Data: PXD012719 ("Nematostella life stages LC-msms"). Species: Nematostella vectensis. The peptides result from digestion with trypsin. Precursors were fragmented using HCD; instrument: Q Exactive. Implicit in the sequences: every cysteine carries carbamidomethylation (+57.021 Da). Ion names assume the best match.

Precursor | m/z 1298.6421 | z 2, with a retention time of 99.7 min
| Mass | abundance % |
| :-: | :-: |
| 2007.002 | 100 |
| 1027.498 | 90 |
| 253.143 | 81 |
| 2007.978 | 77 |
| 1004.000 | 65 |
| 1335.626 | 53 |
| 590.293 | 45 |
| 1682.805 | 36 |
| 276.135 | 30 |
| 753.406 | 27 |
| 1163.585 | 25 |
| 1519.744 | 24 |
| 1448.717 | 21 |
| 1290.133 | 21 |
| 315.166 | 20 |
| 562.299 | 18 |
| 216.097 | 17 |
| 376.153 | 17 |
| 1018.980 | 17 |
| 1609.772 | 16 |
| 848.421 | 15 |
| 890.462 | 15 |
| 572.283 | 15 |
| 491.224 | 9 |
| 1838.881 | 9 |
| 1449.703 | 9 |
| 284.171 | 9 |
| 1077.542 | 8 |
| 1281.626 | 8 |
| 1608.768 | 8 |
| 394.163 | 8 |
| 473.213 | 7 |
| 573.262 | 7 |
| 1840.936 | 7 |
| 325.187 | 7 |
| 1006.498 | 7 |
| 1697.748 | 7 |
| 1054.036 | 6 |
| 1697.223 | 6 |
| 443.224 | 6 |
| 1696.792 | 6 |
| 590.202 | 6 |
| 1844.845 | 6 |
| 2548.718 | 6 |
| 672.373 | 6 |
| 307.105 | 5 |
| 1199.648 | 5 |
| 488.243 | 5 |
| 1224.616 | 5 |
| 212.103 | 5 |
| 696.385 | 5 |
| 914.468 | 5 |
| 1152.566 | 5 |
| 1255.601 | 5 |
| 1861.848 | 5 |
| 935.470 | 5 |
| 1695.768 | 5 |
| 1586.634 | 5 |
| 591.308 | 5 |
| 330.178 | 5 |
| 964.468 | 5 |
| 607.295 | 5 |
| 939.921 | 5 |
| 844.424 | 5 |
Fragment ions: y18 at 2007.002; y18++ at 1004.000; y12 at 1335.626; b5 at 590.293; y15 at 1682.805; b2 at 276.135; y7 at 753.406; y10 at 1163.585; y14 at 1519.744; y13 at 1448.717; parent-NH3++ at 1290.133; internal-TNV at 315.166; a5 at 562.299; internal-TN at 216.097; y8 at 890.462; b5-H2O at 572.283; b4 at 491.224; y2 at 284.171; b9 at 1077.542; b4-H2O at 473.213; b5-NH3 at 573.262; internal-PNI at 325.187; internal-QTNV at 443.224; internal-PNIYAI at 672.373; internal-PN at 212.103; y6 at 696.385; b8 at 914.468; y21-NH3++ at 1152.566
Putative IDs:
1. FQTNVPNIYAIGDCIHGPMLAHK: almost certain, 99%
Mods: only the fixed ones
Theoretical neutral mass: 2595.2726 Da
Bonds covered: 12 of 22
Source protein: Dihydrolipoyl dehydrogenase (NEMVEDRAFT_v1g177276, A7RFT6)
Order taken from the database: F1-Q2, T3-N4, P6-I8, G12-D13, C14-I15, P18-A21, H22-K23